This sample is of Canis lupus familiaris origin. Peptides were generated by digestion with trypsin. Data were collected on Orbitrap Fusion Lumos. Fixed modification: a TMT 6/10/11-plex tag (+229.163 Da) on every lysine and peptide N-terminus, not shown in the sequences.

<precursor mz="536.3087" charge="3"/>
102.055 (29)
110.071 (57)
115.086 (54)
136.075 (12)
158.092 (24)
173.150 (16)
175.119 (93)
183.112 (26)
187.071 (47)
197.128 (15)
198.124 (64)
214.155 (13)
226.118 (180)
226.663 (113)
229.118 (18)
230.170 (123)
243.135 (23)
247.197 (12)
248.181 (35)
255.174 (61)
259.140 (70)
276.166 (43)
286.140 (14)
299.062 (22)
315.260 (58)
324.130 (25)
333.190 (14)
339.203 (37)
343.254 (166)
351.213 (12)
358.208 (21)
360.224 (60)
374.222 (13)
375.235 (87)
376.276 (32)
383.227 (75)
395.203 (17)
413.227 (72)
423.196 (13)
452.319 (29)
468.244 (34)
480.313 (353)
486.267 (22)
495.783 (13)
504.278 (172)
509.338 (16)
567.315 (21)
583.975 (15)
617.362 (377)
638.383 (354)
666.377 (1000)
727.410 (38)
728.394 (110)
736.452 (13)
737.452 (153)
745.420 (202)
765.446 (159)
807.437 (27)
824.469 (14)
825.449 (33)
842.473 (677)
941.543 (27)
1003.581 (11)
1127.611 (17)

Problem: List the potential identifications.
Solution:
* LHGEVPQIEVTR 0.99

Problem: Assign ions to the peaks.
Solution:
y1 175.119
y2 276.166
y3 375.235
y4 504.278
y5 617.362
y6 745.420
y7 842.473
y8 941.543
y10 1127.611
b1 343.254
b2 480.313
b4 666.377
b5 765.446
b5 2+ 383.227
b7 2+ 495.783
y1-NH3 158.092
y2-NH3 259.140
y3-NH3 358.208
y4-H2O 486.267
y6-H2O 727.410
y6-NH3 728.394
y7-H2O 824.469
y7-NH3 825.449
y7-NH3 2+ 413.227
b5-H2O 2+ 374.222
a1 315.260
a2 452.319
a3 509.338
a4 638.383
a5 737.452
internal GE 187.071
internal VP 197.128
internal PQ-CO 198.124
internal PQ 226.118
internal EV 229.118
internal IE 243.135
internal GEV 286.140
internal HGE 324.130
internal PQI 339.203
internal HGEV 423.196
internal PQIE 468.244
internal PQIEV 567.315
Imm-E 102.055
Imm-H 110.071
cleaved tag 230.170

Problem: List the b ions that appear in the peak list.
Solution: b1, b2, b4, b5 and b7.

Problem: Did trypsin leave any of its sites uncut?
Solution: None were missed.

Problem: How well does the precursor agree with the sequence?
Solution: Theory gives m/z 536.3087; the error is then +0.1 ppm.